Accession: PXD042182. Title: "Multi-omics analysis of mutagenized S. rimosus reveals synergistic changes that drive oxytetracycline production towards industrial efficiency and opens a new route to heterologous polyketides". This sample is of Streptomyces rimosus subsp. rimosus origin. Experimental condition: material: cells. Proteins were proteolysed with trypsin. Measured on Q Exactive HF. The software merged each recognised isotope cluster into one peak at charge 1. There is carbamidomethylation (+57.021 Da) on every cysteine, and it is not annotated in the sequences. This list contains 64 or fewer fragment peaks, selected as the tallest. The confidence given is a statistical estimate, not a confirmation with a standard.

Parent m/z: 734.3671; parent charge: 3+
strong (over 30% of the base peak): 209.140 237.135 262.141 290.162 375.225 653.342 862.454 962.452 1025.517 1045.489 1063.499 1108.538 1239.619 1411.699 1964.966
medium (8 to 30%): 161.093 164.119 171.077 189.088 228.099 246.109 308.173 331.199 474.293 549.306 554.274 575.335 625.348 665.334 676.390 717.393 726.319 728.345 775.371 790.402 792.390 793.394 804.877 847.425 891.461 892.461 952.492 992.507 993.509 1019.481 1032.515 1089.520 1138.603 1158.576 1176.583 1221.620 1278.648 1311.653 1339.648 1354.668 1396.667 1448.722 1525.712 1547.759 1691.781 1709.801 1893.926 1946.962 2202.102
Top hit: HVAPTFHGDTLYGETTVLDK
Confidence: high
Could also be: nothing close
Formula: C99H149N25O32
Calculated mass: 2200.0800 Da
Mass error: -0.3 ppm
Explained intensity: 59%
Bonds covered: 15 of 19
Organism: Streptomyces rimosus
Annotated peaks: 209.140 is a2, 237.135 is b2, 262.141 is y2, 290.162 is b3-H2O, 308.173 is b3, 375.225 is y3, 474.293 is y4, 625.348 is a6, 653.342 is b6, 676.390 is y6, 790.402 is b7, 804.877 is b15-H2O++, 847.425 is b8, 862.454 is y8, 962.452 is b9, 1025.517 is y9, 1032.515 is y19++, 1045.489 is b10-H2O, 1063.499 is b10, 1138.603 is y10, 1158.576 is b11-H2O, 1176.583 is b11, 1311.653 is a12, 1339.648 is b12, 1354.668 is y12, 1396.667 is b13, 1411.699 is y13, 1525.712 is b14, 1709.801 is b16-H2O, 1893.926 is y17, 1946.962 is y18-H2O, 1964.966 is y18